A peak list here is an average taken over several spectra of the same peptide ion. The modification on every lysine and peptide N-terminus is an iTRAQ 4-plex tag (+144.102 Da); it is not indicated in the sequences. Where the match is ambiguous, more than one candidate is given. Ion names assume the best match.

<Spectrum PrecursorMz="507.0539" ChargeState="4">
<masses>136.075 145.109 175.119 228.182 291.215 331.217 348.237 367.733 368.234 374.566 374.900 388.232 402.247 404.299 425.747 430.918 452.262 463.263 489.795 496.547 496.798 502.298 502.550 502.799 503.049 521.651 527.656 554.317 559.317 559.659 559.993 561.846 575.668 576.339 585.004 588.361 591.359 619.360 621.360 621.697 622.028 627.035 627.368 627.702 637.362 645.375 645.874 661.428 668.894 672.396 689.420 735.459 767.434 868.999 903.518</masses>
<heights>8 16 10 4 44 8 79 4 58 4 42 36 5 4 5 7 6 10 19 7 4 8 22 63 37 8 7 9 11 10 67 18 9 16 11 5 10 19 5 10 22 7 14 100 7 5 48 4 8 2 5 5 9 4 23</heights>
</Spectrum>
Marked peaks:
* 291.215 = y1 +K
* 348.237 = y2 +G
* 463.263 = y3 +D
* 735.459 = y4 +K
* 368.234 = y4²⁺
* 425.747 = y5²⁺ +D
* 561.846 = y6²⁺ +K
* 374.900 = y6³⁺
* 619.360 = y7²⁺ +D
* 668.894 = y8²⁺ +V
* 575.668 = y11³⁺ +FQI
* 576.339 = b3 +RFQ
* 689.420 = b4 +I
* 903.518 = b6 +VD
* 452.262 = b6²⁺
* 588.361 = b7²⁺ +K
* 645.874 = b8²⁺ +D
* 430.918 = b8³⁺
* 521.651 = b9³⁺ +K
* 559.993 = b10³⁺ +D
* 559.317 = b3-NH3
* 672.396 = b4-NH3
* 637.362 = b8-NH3²⁺
* 661.428 = a4
* 502.550 = p-H2O⁴⁺
* 502.799 = p-NH3⁴⁺
* 388.232 = DK internal
* 145.109 = cleaved tag
* 503.049 = p-NH3⁴⁺+i
Putative IDs: {"RFQIVDKDKDGK": "99%"}
Modified residues: only the fixed ones; Chemical formula: C79[13C]12H153N23[15N]4O24; Calculated monoisotopic mass: 2024.1866 Da; Share of listed intensity explained: 69%; Bonds covered: 10 of 11

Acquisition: The specimen is from Plasmodium falciparum. Note that fragmentation was by HCD.